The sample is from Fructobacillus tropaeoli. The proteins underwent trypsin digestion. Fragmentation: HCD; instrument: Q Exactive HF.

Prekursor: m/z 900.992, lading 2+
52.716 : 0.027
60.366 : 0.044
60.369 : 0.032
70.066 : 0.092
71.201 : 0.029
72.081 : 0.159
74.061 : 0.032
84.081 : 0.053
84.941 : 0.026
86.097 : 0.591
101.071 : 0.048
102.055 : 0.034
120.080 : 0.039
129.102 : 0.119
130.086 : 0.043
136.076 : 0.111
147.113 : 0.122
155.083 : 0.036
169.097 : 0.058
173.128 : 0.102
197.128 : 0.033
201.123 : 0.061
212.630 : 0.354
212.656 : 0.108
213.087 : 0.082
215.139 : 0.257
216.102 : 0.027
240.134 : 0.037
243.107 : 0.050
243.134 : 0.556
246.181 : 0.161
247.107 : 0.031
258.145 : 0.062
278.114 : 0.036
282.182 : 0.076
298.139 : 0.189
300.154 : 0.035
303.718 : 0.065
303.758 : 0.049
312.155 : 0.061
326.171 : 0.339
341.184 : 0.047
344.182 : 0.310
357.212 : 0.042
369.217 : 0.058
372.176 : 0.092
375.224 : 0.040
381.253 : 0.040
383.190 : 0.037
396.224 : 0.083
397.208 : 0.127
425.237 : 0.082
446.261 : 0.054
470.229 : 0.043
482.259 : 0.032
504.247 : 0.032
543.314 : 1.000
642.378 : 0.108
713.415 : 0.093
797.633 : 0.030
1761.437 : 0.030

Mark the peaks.
147.113 [y1] | 246.181 [y2] | 375.224 [y3] | 446.261 [y4] | 543.314 [y5] | 642.378 [y6] | 713.415 [y7] | 243.134 [b2] | 344.182 [b3] | 129.102 [y1-H2O] | 130.086 [y1-NH3] | 357.212 [y3-H2O] | 326.171 [b3-H2O] | 425.237 [b4-H2O] | 482.259 [b5-H2O] | 215.139 [a2] | 169.097 [int(PA)] | 173.128 [int(TV-CO)] | 197.128 [int(VP)] | 201.123 [int(TV)] | 240.134 [int(TVG-H2O)] | 258.145 [int(TVG)] | 278.114 [int(YN)] | 282.182 [int(PIA)] | 298.139 [int(PAE)] | 300.154 [int(AEV)] | 396.224 [int(NPIA)] | 397.208 [int(VPAE)] | 70.066 [imm. P] | 72.081 [imm. V] | 74.061 [imm. T] | 84.081 [imm. K-NH3] | 86.097 [imm. L/I] | 102.055 [imm. E] | 136.076 [imm. Y]

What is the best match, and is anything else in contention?
IETVGTYNPIAVPAEVK
Confidence in the match: very strong
Runners-up: none in contention

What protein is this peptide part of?
Small ribosomal subunit protein bS16 (rpsP, A0A3F3HC10), residues 34 to 50.

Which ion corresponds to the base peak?
Identity of m/z 543.314: y5 - the last 5 residues (PAEVK), charge 1+.

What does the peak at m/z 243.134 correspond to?
That peak, m/z 243.134, is b2: the first 2 residues (IE), charge 1+.

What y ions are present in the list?
y1, y2, y3, y4, y5, y6 and y7.